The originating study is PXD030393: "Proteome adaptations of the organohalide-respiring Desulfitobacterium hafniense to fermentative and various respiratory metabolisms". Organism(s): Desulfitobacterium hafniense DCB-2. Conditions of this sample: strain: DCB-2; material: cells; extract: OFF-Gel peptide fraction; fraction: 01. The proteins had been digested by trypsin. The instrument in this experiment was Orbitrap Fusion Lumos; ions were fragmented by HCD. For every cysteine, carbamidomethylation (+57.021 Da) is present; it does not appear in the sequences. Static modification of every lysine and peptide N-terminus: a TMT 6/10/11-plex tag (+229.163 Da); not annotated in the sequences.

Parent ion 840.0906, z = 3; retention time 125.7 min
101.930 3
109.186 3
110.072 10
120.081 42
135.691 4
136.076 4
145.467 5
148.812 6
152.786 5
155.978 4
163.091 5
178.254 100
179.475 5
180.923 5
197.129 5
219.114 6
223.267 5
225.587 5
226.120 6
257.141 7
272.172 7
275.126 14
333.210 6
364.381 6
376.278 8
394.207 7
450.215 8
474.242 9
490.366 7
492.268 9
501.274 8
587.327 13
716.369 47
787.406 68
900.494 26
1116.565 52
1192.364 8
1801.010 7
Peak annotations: 110.072: imm. H | 120.081: imm. F | 219.114: int(FA) | 275.126: int(HH) | 450.215: y3 | 474.242: b2 | 587.327: b3 | 716.369: b4 | 787.406: b5 | 900.494: b6 | 1116.565: b8
Candidates, best first:
  DELEAITDFAVAEGAVAHHFF (90%)
PTMs: only the fixed ones; Elemental formula: C113[13C]4H169N26[15N]O35; Precursor error: +4.8 ppm; Cleavages seen: 7 of 20; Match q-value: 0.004; From protein: Radical SAM domain protein (Dhaf_3350, B8G2L8); Protein's organism: Desulfitobacterium hafniense; Observed mass: 2517.250 Da; Order taken from the database: D1-E2, T7-D8, F9-H18, H19-F21